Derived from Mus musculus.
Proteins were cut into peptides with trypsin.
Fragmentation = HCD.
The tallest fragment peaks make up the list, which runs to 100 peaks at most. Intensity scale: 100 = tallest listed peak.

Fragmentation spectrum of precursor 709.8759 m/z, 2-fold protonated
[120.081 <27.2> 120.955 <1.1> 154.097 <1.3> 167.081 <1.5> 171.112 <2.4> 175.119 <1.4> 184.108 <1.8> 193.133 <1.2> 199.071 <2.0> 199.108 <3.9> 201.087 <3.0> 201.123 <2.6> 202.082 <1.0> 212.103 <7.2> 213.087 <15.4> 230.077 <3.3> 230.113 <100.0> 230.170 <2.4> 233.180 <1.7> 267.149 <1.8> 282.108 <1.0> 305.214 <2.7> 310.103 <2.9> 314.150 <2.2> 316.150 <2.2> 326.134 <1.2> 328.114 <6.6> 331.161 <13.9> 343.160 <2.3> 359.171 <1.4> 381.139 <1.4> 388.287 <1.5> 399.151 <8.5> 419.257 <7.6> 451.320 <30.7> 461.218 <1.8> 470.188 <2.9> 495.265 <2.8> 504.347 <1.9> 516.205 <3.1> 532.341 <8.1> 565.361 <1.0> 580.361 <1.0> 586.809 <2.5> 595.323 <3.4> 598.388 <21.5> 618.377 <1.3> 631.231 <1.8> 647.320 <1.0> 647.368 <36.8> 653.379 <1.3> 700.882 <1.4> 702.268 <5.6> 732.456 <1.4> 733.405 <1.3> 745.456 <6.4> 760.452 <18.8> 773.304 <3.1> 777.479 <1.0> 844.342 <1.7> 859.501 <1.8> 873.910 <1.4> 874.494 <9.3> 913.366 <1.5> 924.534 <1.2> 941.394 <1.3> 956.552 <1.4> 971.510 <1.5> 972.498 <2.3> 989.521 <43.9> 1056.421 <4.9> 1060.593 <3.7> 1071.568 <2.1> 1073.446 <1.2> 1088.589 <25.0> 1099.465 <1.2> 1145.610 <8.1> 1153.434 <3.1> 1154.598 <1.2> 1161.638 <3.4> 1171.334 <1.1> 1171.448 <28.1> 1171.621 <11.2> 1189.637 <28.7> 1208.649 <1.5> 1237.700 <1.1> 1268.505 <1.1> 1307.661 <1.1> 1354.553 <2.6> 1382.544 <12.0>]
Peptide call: [+304.2071]-NIDINDVTPN
ID confidence: very high
Precursor error: -0.1 ppm | Explained intensity: 59% | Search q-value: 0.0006 | Protein: 26S proteasome regulatory subunit 8 (Psmc5, P62196) | Species: Mus musculus | Measured neutral mass: 1417.737 Da | Specificity: one end was not made by the enzyme | Order taken from the database: P9-N10
Fragment ions: 230.113 [y2]; 989.521 [b6]; 647.368 [b3]; 1189.637 [b8]; 1088.589 [b7]; 760.452 [b4]; 213.087 [y2-NH3]; 331.161 [y3]; 1171.621 [b8-H2O]; 874.494 [b5]; 532.341 [b2]; 419.257 [b1]; 212.103 [y2-H2O]; 199.108 [int. TP]; 1060.593 [a7]; 1161.638 [a8]; 230.077 [int. ND]; 305.214 [tag ion]; 201.123 [int. VT]; 171.112 [int. TP-CO]; 343.160 [int. DIN]; 972.498 [b6-NH3]; 316.150 [int. DVT]; 1071.568 [b7-NH3]; 504.347 [a2]; 971.510 [b6-H2O]; 732.456 [a4]; 202.082 [int. ND-CO]